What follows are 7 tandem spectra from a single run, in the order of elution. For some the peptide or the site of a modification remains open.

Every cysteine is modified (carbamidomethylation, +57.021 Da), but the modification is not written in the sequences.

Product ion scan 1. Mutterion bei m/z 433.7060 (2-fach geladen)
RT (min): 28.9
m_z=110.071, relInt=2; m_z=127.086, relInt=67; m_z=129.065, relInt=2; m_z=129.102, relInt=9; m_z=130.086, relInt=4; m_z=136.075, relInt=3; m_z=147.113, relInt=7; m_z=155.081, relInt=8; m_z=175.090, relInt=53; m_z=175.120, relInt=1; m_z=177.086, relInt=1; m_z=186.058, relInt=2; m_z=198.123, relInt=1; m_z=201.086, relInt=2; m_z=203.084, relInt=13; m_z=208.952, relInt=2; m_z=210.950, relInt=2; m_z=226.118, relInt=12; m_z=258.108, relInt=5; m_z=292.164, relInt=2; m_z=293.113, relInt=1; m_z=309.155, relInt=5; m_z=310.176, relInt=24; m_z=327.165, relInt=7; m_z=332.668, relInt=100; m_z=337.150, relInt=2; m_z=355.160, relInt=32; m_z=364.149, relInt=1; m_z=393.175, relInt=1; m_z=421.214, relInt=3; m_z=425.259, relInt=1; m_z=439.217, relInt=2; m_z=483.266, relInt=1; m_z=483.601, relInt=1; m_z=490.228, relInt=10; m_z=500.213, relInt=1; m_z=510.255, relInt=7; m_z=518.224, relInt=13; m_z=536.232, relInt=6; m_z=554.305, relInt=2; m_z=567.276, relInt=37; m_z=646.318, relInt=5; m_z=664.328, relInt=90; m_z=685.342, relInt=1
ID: AMPGAEYK, high, 99%
PTMs: none | Source protein: RRP12-like protein (RRP12, Q5JTH9) | Residues the ladder does not order: A1-M2
Ion assignments:
y1 +K	147.113
y2 +Y	310.176
y3 +E	439.217
y4 +A	510.255
y5 +G	567.276
y6 +P	664.328
y6²⁺	332.668
b2 +AM	203.084
y1-H2O	129.102
y1-NH3	130.086
y2-H2O	292.164
y6-H2O	646.318
a2	175.090
int(PG-CO)	127.086
int(GA)	129.065
int(PG)	155.081
int(AE)	201.086
int(PGA)	226.118
int(GAE)	258.108
int(EY)	293.113
int(PGAE)	355.160
int(AEY)	364.149
int(PGAEY)	518.224
imm(Y)	136.075

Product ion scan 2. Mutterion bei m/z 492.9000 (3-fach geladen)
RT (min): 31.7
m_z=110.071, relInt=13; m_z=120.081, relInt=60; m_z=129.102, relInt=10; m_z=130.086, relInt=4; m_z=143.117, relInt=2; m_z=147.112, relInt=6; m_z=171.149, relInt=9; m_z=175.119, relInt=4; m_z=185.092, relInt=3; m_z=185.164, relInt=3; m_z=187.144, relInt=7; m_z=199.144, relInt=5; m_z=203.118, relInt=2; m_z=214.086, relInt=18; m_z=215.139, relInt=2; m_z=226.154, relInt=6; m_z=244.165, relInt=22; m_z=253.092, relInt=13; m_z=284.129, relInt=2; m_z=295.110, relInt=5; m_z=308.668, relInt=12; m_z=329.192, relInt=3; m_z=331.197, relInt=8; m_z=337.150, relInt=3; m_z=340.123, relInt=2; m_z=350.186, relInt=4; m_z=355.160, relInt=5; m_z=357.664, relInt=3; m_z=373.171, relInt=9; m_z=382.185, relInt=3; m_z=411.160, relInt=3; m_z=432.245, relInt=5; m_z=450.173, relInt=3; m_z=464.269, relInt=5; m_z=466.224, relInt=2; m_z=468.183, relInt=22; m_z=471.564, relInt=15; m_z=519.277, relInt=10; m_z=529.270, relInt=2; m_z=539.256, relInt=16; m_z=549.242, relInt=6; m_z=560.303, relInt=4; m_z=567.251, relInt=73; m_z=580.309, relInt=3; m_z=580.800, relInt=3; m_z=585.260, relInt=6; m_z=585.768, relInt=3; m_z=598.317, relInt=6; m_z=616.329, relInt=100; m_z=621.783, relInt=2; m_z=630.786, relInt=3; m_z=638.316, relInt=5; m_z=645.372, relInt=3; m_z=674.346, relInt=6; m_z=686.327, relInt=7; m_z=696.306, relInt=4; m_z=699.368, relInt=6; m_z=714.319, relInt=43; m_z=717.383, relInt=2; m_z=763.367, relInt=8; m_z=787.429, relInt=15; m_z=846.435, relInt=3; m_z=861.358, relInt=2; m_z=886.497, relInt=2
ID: HDSAGVFM[Oxidation]PSTSPK, fairly high, 90%
PTMs: oxidation on M8 | Source protein: Odontogenic ameloblast-associated protein (ODAM, A1E959) | Residues the ladder does not order: H1-D2
Ion assignments:
y1 +K	147.112
y2 +P	244.165
y3 +S	331.197
y4 +T	432.245
y5 +S	519.277
y6 +P	616.329
y6²⁺	308.668
y7 +M[Oxidation]	763.367
y7²⁺	382.185
b2 +HD	253.092
b3 +S	340.123
b4 +A	411.160
b5 +G	468.183
b6 +V	567.251
b6²⁺	284.129
b7 +F	714.319
b7²⁺	357.664
b8 +M[Oxidation]	861.358
y1-H2O	129.102
y1-NH3	130.086
y2-H2O	226.154
y6-H2O	598.317
y7-CH4SO	699.368
y7-CH4SO²⁺	350.186
y8-CH4SO	846.435
b5-H2O	450.173
b6-H2O	549.242
b7-H2O	696.306
a6	539.256
a7	686.327
precursor-CH4SO³⁺	471.564
int(PS)	185.092
int(FM[Oxidation])	295.110
int(PSTS)	373.171
imm(H)	110.071
imm(F)	120.081

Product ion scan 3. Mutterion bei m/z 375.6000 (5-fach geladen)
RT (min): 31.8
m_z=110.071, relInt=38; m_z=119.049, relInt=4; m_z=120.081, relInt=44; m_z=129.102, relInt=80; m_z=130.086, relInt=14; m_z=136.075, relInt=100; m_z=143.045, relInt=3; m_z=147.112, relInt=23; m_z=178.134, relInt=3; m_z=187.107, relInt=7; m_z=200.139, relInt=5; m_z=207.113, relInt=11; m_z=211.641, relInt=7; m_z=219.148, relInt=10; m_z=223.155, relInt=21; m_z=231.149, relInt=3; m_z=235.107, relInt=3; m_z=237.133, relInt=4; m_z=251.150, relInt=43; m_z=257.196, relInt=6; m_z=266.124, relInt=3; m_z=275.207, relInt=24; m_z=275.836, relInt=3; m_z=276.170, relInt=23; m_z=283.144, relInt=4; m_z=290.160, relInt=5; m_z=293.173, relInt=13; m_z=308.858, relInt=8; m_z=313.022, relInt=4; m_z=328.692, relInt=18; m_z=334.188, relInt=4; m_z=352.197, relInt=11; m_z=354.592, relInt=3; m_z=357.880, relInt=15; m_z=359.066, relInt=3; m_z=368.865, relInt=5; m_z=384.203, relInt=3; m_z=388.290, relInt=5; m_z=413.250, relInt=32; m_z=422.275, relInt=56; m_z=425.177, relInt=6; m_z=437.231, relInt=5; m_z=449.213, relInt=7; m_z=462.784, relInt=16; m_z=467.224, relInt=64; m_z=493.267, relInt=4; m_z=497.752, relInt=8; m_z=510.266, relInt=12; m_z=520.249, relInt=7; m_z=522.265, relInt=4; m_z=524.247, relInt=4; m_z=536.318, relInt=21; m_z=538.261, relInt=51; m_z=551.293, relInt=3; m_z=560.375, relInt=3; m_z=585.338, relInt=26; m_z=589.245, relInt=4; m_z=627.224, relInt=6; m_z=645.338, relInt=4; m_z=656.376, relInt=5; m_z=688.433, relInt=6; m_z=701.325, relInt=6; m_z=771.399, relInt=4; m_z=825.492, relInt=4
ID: N[Deamidated]DTKEDVFVHQTAIKK, medium, 70%; alternatively NDTKEDVFVHQTAIKK as its M+1 isotope, very low, 20%
Either deamidation, or the instrument picked a heavier isotope.
Ion assignments (best match):
y1 +K	147.112
y2 +K	275.207
y3 +I	388.290
y5 +TA	560.375
y6 +Q	688.433
y7 +H	825.492
y7²⁺	413.250
y7³⁺	275.836
y8²⁺ +V	462.784
y8³⁺	308.858
y9²⁺ +F	536.318
y9³⁺	357.880
b5	589.245
y1-H2O	129.102
y1-NH3	130.086
y2-H2O	257.196
int(FVH)	384.203
imm(H)	110.071
imm(F)	120.081

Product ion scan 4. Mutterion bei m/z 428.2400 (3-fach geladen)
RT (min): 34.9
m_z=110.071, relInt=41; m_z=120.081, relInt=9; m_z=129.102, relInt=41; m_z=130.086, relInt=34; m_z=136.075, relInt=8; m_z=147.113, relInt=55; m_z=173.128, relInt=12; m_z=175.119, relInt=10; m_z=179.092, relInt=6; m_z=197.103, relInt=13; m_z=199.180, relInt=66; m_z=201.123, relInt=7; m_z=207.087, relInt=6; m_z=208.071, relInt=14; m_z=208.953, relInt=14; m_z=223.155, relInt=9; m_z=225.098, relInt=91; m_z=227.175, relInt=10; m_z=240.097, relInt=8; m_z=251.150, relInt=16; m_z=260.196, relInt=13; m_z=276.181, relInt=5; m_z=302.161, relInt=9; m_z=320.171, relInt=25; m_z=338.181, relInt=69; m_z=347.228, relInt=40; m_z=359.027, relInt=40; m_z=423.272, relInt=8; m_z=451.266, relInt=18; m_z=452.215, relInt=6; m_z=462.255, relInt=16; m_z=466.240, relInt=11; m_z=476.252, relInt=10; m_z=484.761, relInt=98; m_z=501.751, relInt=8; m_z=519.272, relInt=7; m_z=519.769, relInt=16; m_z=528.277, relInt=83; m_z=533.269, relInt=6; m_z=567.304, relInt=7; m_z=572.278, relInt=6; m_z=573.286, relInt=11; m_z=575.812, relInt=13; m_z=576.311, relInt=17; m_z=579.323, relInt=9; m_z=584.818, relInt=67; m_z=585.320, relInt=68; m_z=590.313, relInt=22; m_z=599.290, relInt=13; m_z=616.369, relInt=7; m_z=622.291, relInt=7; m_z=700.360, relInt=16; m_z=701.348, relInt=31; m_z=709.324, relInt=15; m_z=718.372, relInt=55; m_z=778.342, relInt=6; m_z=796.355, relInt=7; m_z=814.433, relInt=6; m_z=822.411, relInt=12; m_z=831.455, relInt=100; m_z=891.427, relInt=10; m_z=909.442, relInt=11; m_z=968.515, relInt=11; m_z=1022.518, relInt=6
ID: ILSHLQQDSLK as its M+1 isotope, fairly high, 90%
PTMs: none | Source protein: Probable ATP-dependent RNA helicase DDX56 (DDX56, Q9NY93) | Residues the ladder does not order: none
Ion assignments:
y1 +K	147.113
y2 +L	260.196
y3 +S	347.228
y4 +D	462.255
y5 +Q	590.313
y6 +Q	718.372
y7 +L	831.455
y8 +H	968.515
y8²⁺	484.761
y9²⁺ +S	528.277
y10²⁺ +L	584.818
b2 +IL	227.175
b4 +SH	451.266
b9	1022.518
y1-H2O	129.102
y1-NH3	130.086
y5-NH3	573.286
y6-H2O	700.360
y6-NH3	701.348
y7-NH3	814.433
y8-NH3²⁺	476.252
y9-H2O²⁺	519.272
y10-H2O²⁺	575.812
y10-NH3²⁺	576.311
a2	199.180
a4	423.272
int(LS-CO)	173.128
int(SH-CO)	197.103
int(LS)	201.123
int(SH-H2O)	207.087
int(HL-CO)	223.155
int(SH)	225.098
int(HL)	251.150
int(LSH-H2O)	320.171
int(LSH)	338.181
int(SHLQ)	466.240
imm(H)	110.071
y9-H2O²⁺ M+1	519.769
y10²⁺ M+1	585.320

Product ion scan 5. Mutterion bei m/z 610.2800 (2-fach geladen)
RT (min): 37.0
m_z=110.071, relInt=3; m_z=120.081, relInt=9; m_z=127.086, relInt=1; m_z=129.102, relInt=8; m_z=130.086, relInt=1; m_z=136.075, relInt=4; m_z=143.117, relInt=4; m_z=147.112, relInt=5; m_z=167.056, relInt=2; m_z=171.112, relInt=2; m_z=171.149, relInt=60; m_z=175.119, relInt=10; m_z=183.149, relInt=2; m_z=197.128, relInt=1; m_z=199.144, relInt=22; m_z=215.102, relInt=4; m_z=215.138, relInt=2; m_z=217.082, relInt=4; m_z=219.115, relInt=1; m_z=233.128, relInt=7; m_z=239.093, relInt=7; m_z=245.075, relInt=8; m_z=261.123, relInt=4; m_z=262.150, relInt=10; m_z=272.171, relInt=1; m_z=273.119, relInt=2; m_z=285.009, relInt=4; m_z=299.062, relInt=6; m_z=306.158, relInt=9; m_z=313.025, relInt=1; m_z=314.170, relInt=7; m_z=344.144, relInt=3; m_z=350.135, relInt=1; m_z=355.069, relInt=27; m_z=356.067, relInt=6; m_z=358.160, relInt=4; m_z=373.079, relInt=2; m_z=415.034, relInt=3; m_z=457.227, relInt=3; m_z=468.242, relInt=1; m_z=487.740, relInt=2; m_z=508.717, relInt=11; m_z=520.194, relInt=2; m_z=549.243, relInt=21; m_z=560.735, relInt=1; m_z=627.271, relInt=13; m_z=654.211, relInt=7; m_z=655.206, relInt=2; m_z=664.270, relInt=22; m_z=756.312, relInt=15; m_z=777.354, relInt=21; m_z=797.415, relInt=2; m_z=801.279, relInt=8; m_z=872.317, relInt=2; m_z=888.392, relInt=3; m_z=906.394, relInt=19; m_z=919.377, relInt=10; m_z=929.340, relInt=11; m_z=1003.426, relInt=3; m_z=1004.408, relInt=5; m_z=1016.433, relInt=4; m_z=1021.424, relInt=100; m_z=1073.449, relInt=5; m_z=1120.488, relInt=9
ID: VVDELDNQ[Deamidated]MR, low, 55%; alternatively VVDELDN[Deamidated]QMR, very low, 35%
The fragments leave the site open.
Source protein: Adenylate kinase isoenzyme 6 (AK6, Q9Y3D8)
Ion assignments (best match):
y1 +R	175.119
y2 +M	306.158
y4 +NQ[Deamidated]	549.243
y5 +D	664.270
y6 +L	777.354
y7 +E	906.394
y8 +D	1021.424
y9 +V	1120.488
b2 +VV	199.144
b3 +D	314.170
y7-H2O	888.392
a2	171.149
int(VD)	215.102
int(DE-CO)	217.082
int(DE)	245.075
int(VDE)	344.144
int(DEL)	358.160
int(VDEL)	457.227

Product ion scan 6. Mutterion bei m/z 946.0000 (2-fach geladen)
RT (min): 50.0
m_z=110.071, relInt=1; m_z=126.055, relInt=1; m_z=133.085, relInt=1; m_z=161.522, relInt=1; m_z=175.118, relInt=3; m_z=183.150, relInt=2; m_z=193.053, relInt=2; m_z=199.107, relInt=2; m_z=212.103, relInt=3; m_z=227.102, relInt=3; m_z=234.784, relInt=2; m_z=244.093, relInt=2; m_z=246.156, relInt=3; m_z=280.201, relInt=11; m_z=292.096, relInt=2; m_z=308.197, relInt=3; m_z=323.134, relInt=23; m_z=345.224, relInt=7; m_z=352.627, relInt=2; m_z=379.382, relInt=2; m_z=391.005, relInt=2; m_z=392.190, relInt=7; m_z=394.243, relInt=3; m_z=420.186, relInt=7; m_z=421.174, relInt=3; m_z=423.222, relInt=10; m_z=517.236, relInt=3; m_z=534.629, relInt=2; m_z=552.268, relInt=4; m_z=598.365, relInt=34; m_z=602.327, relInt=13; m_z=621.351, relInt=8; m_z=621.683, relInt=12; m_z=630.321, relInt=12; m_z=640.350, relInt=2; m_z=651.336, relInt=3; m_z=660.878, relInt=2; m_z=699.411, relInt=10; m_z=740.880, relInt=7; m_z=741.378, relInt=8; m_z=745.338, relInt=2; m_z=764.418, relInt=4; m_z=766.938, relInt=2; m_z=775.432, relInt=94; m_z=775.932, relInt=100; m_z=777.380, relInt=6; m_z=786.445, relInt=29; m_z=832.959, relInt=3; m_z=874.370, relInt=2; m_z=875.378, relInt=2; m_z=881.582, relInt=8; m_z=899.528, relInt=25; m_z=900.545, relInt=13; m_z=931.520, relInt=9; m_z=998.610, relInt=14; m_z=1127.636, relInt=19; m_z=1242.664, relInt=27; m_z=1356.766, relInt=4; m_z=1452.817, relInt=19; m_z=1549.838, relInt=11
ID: EPNPPIDEVISTPGVVAR as its M+1 isotope, fairly high, 90%
PTMs: none | Source protein: Importin subunit alpha-5 (KPNA1, P52294) | Residues the ladder does not order: E1-P2, P5-I6, E8-V9, P13-V15
Ion assignments:
y1 +R	175.118
y2 +A	246.156
y3 +V	345.224
y6 +PGV	598.365
y7 +T	699.411
y8 +S	786.445
y9 +I	899.528
y11 +EV	1127.636
y12 +D	1242.664
y14 +PI	1452.817
y15 +P	1549.838
y15²⁺	775.432
b2 +EP	227.102
b3-H2O	323.134
b4-H2O	420.186
b4-NH3	421.174
b5-H2O	517.236
b6-H2O	630.321
b8-NH3	875.378
a2	199.107
int(PN)	212.103
int(PPI)	308.197
int(PPID)	423.222
int(PPIDE)	552.268
int(PPIDEV)	651.336
y15²⁺ M+1	775.932

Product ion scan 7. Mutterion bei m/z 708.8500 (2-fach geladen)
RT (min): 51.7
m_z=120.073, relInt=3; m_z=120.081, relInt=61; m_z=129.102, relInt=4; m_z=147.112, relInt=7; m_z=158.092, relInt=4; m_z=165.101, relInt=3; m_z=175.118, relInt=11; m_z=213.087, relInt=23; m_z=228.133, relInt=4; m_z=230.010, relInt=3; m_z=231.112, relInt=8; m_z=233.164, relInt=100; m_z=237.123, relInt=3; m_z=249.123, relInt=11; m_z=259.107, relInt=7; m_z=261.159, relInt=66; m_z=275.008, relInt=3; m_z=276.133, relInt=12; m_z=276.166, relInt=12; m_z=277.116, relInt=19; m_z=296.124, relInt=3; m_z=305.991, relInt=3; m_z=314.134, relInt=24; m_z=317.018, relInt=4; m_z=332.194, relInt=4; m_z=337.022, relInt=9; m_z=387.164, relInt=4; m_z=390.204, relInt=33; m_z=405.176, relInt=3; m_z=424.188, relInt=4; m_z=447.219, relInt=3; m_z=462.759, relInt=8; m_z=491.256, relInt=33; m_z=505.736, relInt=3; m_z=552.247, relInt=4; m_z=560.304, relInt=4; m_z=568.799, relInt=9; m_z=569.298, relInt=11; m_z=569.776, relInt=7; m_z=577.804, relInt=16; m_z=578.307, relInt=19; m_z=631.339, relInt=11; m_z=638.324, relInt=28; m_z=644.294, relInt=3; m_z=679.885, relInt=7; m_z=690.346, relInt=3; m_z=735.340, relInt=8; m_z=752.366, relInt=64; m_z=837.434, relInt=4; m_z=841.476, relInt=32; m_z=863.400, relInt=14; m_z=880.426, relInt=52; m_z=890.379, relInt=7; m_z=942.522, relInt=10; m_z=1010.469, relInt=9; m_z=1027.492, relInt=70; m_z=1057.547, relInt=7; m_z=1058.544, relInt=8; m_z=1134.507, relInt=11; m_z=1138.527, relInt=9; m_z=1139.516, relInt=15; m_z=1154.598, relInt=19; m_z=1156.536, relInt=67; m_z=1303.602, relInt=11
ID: IFQ[Deamidated]FQNFTNTR, high, 99%
PTMs: deamidation on Q3 | Source protein: Pre-rRNA-processing protein TSR1 homolog (TSR1, Q2NL82) | Residues the ladder does not order: none
Ion assignments:
y1 +R	175.118
y2 +T	276.166
y4 +TN	491.256
y5 +F	638.324
y6 +N	752.366
y7 +Q	880.426
y9 +Q[Deamidated]F	1156.536
y10 +F	1303.602
b2 +IF	261.159
b3 +Q[Deamidated]	390.204
b8	1027.492
y1-NH3	158.092
y6-NH3	735.340
y7-NH3	863.400
y8-NH3²⁺	505.736
y9-H2O	1138.527
y9-NH3	1139.516
a2	233.164
int(FT-H2O)	231.112
int(FT)	249.123
int(FQ)	276.133
int(FQ[Deamidated])	277.116
int(Q[Deamidated]FQ)	405.176
int(FQ[Deamidated]F)	424.188
int(FQ[Deamidated]FQ)	552.247
imm(F)	120.081

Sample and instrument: Organism(s): Homo sapiens. Protein cleavage by trypsin. Ions fragmented via HCD.